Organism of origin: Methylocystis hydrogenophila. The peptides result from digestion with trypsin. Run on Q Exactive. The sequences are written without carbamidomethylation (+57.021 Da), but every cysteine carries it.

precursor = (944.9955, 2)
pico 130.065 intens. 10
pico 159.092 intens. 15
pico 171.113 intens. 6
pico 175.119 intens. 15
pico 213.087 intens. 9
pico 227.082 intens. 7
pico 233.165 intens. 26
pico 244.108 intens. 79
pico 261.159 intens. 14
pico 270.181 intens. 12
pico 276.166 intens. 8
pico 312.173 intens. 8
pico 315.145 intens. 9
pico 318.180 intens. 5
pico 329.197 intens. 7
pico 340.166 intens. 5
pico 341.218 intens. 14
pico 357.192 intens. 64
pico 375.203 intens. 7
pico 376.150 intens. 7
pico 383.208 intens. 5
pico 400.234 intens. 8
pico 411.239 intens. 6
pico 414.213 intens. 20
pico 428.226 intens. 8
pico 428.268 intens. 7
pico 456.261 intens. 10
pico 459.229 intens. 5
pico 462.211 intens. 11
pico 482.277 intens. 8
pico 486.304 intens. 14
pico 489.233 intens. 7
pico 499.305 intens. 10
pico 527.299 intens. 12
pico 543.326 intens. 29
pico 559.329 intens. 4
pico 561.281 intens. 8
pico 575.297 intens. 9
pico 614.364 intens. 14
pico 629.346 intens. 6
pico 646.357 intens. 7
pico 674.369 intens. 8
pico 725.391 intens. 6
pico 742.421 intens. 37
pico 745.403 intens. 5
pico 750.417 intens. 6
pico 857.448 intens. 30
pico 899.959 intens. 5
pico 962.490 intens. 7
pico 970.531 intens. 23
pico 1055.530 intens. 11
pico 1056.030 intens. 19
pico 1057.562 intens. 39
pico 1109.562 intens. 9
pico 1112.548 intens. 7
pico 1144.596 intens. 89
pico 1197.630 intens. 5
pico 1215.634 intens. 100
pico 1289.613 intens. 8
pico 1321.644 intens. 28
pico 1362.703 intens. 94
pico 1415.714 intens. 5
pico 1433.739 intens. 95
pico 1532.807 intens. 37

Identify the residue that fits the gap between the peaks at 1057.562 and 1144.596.
The distance between the peaks is 87.034, which fits the residue mass of serine (S), 87.032.

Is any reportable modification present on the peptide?
No, none.

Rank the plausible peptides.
{"WGIVAFASSLDQAGPITR": 0.99}

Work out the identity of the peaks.
159.092 Imm-W; 171.113 GI internal; 175.119 y1+; 244.108 b2+; 270.181 GIV internal; 276.166 y2+; 318.180 VAF internal; 329.197 a3+; 341.218 GIVA internal; 357.192 b3+; 428.268 a4+; 456.261 b4+; 486.304 y4+; 499.305 a5+; 527.299 b5+; 543.326 y5+; 614.364 y6+; 674.369 b6+; 725.391 y7-NH3+; 742.421 y7+; 745.403 b7+; 857.448 y8+; 970.531 y9+; 1057.562 y10+; 1144.596 y11+; 1197.630 y12-H2O+; 1215.634 y12+; 1362.703 y13+; 1433.739 y14+; 1532.807 y15+

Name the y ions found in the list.
y1, y2, y4, y5, y6, y7, y8, y9, y10, y11, y12, y13, y14 and y15.

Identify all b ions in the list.
b2, b3, b4, b5, b6 and b7.